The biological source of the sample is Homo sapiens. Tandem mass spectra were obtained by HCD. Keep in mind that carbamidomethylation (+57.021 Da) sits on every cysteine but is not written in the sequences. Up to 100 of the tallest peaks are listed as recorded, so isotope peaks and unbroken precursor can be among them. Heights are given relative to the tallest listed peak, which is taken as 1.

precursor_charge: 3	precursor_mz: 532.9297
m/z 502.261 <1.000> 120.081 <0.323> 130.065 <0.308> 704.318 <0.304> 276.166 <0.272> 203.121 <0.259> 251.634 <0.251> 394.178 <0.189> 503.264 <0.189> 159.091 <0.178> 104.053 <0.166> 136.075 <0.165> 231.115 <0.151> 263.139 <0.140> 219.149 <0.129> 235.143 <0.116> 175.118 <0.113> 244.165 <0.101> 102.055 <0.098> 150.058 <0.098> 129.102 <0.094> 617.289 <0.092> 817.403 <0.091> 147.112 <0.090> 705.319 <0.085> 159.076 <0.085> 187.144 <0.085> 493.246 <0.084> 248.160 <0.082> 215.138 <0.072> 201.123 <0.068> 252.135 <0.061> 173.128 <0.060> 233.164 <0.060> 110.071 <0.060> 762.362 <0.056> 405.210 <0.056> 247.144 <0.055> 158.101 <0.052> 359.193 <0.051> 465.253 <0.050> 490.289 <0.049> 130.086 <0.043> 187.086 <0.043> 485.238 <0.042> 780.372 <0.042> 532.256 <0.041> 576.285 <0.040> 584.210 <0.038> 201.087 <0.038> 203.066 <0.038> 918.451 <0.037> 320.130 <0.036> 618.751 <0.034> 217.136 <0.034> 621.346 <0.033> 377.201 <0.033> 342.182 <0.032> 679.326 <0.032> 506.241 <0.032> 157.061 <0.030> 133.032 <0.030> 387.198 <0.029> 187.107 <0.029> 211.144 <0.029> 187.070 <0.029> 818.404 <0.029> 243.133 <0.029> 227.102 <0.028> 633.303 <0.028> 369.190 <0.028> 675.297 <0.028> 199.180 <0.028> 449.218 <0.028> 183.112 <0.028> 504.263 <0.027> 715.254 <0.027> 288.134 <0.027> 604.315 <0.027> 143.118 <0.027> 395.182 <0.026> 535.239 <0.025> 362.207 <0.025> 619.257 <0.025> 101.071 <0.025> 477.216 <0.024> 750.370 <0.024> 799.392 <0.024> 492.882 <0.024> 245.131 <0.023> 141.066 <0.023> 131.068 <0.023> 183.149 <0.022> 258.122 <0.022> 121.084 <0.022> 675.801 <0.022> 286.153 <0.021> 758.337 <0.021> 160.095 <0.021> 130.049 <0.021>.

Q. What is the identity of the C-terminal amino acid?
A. Arginine, i.e. R.

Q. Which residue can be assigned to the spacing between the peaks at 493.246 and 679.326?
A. A residue mass of 186.079, that of tryptophan (W), matches the observed gap of 186.080.

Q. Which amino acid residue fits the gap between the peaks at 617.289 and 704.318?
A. The distance between the peaks is 87.029, which fits the residue mass of serine (S), 87.032.

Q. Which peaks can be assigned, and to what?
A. 175.118 [y1]; 276.166 [y2]; 405.210 [y3]; 502.261 [y4]; 251.634 [y4(2+)]; 617.289 [y5]; 704.318 [y6]; 817.403 [y7]; 918.451 [y8]; 231.115 [b2]; 394.178 [b3]; 493.246 [b4]; 679.326 [b5]; 780.372 [b6]; 387.198 [y3-18]; 485.238 [y4-17]; 799.392 [y7-18]; 762.362 [b6-18]; 203.121 [a2]; 465.253 [a4]; 173.128 [internal LS-28]; 183.112 [internal LS-18]; 187.144 [internal TL-28]; 201.123 [internal LS]; 203.066 [internal SD]; 215.138 [internal TL]; 227.102 [internal PE]; 235.143 [internal VY-28]; 263.139 [internal VY]; 286.153 [internal VW]; 288.134 [internal WT]; 362.207 [internal VYV]; 449.218 [internal YVW]; 102.055 [immonium E]; 104.053 [immonium M]; 136.075 [immonium Y]; 159.091 [immonium W]; 160.095 [immonium W M+1]; 252.135 [y4(2+) M+1]; 395.182 [b3 M+1]; 503.264 [y4 M+1]; 504.263 [y4 M+2]; 705.319 [y6 M+1]; 818.404 [y7 M+1]

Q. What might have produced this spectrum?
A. MVYVWTLSDPETR
Reliability: 99%
Alternatives: none
Further peaks fit a co-eluting peptide: DAMHEMEEMIETK (3+, m/z 531.89): 147.112 [y1]; 187.070 [b2]; 248.160 [y2]; 377.201 [y3]; 490.289 [y4]; 584.210 [b5]; 715.254 [b6]; 750.370 [y6]